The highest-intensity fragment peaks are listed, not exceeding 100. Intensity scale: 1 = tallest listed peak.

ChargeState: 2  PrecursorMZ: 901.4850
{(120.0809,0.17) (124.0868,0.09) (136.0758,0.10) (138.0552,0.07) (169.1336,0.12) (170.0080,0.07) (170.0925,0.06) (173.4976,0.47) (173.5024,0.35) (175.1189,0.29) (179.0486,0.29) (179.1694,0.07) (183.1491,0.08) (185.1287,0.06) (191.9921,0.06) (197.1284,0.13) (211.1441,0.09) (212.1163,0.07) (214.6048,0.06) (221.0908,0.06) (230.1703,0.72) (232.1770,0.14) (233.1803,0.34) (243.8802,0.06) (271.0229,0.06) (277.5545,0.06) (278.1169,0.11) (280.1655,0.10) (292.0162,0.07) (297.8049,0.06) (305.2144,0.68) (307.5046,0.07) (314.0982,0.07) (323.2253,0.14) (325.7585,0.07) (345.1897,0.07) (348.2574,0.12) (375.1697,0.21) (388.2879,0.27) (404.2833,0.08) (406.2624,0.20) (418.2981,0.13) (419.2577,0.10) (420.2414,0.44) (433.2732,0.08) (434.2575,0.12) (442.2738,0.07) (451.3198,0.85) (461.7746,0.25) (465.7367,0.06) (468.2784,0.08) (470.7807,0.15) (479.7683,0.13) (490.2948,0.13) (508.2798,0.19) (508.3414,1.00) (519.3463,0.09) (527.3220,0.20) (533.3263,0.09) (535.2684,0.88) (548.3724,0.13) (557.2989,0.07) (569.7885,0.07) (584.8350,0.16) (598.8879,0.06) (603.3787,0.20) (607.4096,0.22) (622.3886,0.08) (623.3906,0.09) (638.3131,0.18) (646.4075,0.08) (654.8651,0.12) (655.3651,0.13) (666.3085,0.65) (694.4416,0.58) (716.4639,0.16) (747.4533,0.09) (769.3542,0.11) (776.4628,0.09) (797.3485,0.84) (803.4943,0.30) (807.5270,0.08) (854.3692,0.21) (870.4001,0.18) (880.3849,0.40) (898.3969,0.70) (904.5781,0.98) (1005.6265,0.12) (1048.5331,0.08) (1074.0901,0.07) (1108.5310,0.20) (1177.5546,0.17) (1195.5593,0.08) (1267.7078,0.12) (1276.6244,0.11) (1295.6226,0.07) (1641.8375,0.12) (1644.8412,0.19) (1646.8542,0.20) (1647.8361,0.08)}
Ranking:
  (+304.21)-DDMMTPISVGK(+304.21) (confident, 99%)
Modifications: a TMTpro tag on the N-terminus and a TMTpro tag on K11; Molecular formula: C65[13C]14H134N14[15N]4O24S2; Calculated mass: 1800.9611 Da; Mass error: -3.1 ppm; Intensity explained: 49%; Backbone bonds with an ion: 10 of 10; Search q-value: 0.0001; Precursor neutral mass: 1800.955 Da; Residues the ladder does not order: none
Annotation: 183.1491 -> int PI-CO | 211.1441 -> int PI | 305.2144 -> intact tag | 420.2414 -> b1 | 451.3198 -> y1 | 508.3414 -> y2 | 535.2684 -> b2 | 607.4096 -> y3 | 638.3131 -> a3 | 666.3085 -> b3 | 694.4416 -> y4 | 769.3542 -> a4 | 797.3485 -> b4 | 807.5270 -> y5 | 870.4001 -> a5 | 880.3849 -> b5-H2O | 898.3969 -> b5 | 904.5781 -> y6 | 1005.6265 -> y7 | 1108.5310 -> b7 | 1177.5546 -> b8-H2O | 1195.5593 -> b8 | 1267.7078 -> y9 | 1276.6244 -> b9-H2O

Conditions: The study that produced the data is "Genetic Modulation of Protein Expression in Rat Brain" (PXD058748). Taxonomy: Rattus norvegicus. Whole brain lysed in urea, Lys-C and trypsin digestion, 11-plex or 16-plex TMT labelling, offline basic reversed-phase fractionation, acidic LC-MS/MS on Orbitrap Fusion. Sample conditions: material: whole brain. The proteins were cleaved with trypsin. The fragmentation method was HCD, and the measurements were made on Orbitrap Fusion.